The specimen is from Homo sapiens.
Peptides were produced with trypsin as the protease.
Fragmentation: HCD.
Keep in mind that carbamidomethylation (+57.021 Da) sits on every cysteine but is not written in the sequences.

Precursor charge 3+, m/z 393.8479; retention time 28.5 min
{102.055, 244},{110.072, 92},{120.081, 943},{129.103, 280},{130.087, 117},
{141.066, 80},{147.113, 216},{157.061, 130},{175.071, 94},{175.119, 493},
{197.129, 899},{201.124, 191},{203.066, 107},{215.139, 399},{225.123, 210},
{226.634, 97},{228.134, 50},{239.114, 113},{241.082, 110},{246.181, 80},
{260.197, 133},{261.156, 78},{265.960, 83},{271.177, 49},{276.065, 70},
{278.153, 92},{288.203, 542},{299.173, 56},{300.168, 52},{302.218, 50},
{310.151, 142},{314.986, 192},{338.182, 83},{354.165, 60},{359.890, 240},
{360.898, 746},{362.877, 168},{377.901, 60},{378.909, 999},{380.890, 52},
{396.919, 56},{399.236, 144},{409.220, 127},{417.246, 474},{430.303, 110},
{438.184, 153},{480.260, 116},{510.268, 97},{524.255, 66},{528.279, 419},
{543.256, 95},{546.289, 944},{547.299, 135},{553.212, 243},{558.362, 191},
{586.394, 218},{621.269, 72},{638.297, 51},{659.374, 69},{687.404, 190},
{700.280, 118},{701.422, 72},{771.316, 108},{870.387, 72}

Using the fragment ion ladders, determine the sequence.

Precursor neutral mass is 1178.522 Da (m/z 393.8479, charge state 3+).

y series, read from the C-terminus, beginning at water plus a proton (19.018):
y1 147.113: +128.095 = K
y2 278.153: +131.040 = M
y3 438.184: +160.031 = C(+57.02)
y4 553.212: +115.028 = D
y5 700.280: +147.068 = F
y6 771.316: +71.036 = A
y7 870.387: +99.071 = V
Subtracting the last y ion from MH+: 309.14 = an unresolved gap

Take a proton (1.007) as the start and read the b series from the N-terminus:
b(n) 310.151: +309.144 = an unresolved gap
b(n) 409.220: +99.069 = V
b(n) 480.260: +71.040 = A

These singly charged ions give only part of the sequence: [309.144 Da]VAFDCMK.

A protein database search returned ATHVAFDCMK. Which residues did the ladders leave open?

- ATH: calculated 309.144, observed 309.144
Total: 1178.521 Da calculated, 1178.522 Da from the precursor.

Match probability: 99%
Peak labels:
y1 147.113
y2 278.153
y3 438.184
y4 553.212
y5 700.280
y6 771.316
y7 870.387
b3 310.151
b4 409.220
b5 480.260
y1-H2O 129.103
y1-NH3 130.087
imm H 110.072
imm F 120.081